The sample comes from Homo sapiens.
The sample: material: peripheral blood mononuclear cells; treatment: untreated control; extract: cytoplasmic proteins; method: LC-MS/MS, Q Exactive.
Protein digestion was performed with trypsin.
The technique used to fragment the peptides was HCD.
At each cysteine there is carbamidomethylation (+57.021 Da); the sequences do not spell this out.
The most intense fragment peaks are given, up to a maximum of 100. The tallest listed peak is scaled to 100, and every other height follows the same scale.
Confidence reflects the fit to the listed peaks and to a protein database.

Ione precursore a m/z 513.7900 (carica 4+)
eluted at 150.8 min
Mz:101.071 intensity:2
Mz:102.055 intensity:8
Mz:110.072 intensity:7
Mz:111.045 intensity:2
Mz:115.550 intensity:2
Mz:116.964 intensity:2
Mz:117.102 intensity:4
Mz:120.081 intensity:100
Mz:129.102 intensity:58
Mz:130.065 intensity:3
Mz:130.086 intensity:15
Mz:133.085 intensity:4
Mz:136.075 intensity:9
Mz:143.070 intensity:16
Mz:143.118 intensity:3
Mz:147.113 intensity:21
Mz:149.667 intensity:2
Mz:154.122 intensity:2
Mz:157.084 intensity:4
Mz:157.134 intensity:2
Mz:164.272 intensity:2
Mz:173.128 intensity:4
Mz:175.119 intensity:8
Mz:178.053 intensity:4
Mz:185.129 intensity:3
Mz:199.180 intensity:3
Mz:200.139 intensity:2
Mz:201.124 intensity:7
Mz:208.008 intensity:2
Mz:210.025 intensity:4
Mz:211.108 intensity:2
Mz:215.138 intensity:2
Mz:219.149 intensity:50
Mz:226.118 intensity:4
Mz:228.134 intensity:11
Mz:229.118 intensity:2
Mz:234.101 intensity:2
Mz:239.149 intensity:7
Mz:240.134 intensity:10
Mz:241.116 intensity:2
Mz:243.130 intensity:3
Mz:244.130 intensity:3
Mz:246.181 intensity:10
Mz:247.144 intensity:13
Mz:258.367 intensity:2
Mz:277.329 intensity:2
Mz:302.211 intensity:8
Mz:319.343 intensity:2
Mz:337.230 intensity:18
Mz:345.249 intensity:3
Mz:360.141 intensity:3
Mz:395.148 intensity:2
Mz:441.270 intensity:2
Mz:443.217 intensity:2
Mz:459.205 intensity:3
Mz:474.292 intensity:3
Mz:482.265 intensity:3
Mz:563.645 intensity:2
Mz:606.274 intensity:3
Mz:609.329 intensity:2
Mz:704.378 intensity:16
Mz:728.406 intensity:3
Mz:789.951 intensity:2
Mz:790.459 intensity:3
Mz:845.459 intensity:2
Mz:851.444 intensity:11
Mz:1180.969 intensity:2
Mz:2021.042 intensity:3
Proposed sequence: VFVQKEILDKFTEEVVK selected as M+1 (85%) / something unlisted (15%)
Formula: C96H155N21O28
Backbone bonds with an ion: 7 of 16
Source protein: 4-trimethylaminobutyraldehyde dehydrogenase (ALDH9A1, P49189)
Protein's organism: Homo sapiens
Order not fixed by the main ion series: V1-F2, V3-K10, T12-E13
Peak identities: {"imm Q": 101.07, "imm E": 102.06, "imm F": 120.08, "y(1)-H2O": 129.10, "y(1)-NH3": 130.09, "y(1)": 147.11, "y(3)++": 173.13, "internal VQ-CO": 200.14, "internal LD-CO": 201.12, "a(2)": 219.15, "internal VQ": 228.13, "internal LD": 229.12, "internal DK": 244.13, "y(2)": 246.18, "b(2)": 247.14, "y(3)": 345.25, "internal TEE": 360.14, "internal TEEV": 459.21, "y(4)": 474.29, "y(6)": 704.38, "y(7)": 851.44}